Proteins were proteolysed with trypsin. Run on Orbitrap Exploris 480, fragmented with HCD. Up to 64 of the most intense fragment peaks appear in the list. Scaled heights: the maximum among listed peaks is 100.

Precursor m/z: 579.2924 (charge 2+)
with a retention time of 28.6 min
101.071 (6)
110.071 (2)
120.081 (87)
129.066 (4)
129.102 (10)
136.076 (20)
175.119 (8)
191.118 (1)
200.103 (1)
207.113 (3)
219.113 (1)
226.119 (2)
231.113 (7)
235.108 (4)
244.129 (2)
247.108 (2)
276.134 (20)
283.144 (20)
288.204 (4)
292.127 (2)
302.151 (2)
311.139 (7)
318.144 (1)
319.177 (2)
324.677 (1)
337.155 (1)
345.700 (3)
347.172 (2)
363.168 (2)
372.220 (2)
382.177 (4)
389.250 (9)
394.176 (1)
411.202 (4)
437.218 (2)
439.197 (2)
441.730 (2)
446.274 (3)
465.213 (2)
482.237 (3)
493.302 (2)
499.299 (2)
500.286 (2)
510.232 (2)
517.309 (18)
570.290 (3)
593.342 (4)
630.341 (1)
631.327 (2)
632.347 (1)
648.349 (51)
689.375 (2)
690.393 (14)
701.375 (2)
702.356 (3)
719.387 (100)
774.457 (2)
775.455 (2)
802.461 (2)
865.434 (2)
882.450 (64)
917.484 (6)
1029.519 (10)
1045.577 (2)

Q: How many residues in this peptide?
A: The peptide has 10 residues.

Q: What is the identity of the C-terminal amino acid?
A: It is arginine (R).

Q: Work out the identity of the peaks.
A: 101.071 a2, 120.081 Imm-F, 129.066 b2, 136.076 Imm-Y, 175.119 y1, 191.118 int AF-CO, 207.113 int YA-CO, 219.113 int AF, 235.108 int YA, 276.134 b3, 283.144 int FY-CO, 288.204 y2, 311.139 int FY, 324.677 y5^2, 372.220 y3-NH3, 382.177 int AFY, 389.250 y3, 411.202 a4, 439.197 b4, 441.730 y7^2, 482.237 a5, 499.299 y4-H2O, 500.286 y4-NH3, 510.232 b5, 517.309 y4, 570.290 p-H2O^2, 630.341 y5-H2O, 631.327 y5-NH3, 648.349 y5, 701.375 y6-H2O, 702.356 y6-NH3, 719.387 y6, 882.450 y7, 1029.519 y8

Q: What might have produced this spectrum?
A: GAFYAMQTLR
Confidence: secure, 99%